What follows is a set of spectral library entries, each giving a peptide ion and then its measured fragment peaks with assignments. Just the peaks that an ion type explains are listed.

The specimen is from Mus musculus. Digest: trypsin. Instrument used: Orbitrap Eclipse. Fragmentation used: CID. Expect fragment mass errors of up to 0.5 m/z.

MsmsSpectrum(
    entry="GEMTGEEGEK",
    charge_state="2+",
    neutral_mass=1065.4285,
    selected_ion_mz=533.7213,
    peak_list=[(187.04, 0.09, "b2"), (318.04, 0.04, "b3"), (333.16, 0.05, "y3"), (419.18, 0.15, "b4"), (440.64, 0.48, "y8^2"), (462.16, 0.11, "y4"), (524.68, 1.00, "precursor-H2O^2"), (591.37, 0.03, "y5"), (648.29, 0.19, "y6"), (716.32, 0.03, "b7-H2O"), (734.24, 0.04, "b7"), (749.27, 0.45, "y7"), (750.30, 0.09, "y7 isotope"), (880.36, 0.36, "y8"), (881.34, 0.11, "y8 isotope"), (920.31, 0.04, "b9")]
)
Posterior probability: 0.99